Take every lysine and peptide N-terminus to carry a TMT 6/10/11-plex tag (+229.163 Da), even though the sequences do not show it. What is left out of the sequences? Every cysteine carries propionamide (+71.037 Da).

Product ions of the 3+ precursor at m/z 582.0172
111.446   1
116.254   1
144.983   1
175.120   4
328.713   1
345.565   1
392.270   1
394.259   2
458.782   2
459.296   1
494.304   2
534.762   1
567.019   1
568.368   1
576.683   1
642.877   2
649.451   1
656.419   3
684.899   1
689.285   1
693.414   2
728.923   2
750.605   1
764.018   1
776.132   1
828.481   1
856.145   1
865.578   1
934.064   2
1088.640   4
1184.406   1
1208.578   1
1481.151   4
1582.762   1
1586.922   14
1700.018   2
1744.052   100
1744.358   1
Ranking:
  KAEEATPVTALR 0.99
PTMs: only the fixed ones; Formula: C71[13C]8H136N18[15N]2O23; Monoisotopic mass: 1743.0296 Da; Intensity explained: 73%; Bond coverage: 8 of 11; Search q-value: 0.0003; Observed mass: 1743.030 Da; Order not fixed by the main ion series: K1-E3, P7-V8
Peak annotations:
* 1744.052 = precursor
* 1088.640 = b6
* 175.120 = y1
* 656.419 = y6
* 642.877 = b8++
* 458.782 = b4++
* 494.304 = b5++
* 728.923 = b10++
* 693.414 = b9++
* 394.259 = b3++
* 828.481 = y8
* 328.713 = y6++
* 684.899 = b9-NH3++

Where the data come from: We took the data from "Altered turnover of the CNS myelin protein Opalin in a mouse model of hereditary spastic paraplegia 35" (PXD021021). Taxon: Mus musculus. Experimental condition: material: brain myelin; mixed conditions: wild type and FA2H knockout at 6, 13 and 17 months. enzyme=trypsin. Instrument used: LTQ Orbitrap Velos. Multiply charged fragments may be listed at their singly charged m/z, since the data were charge-deconvoluted.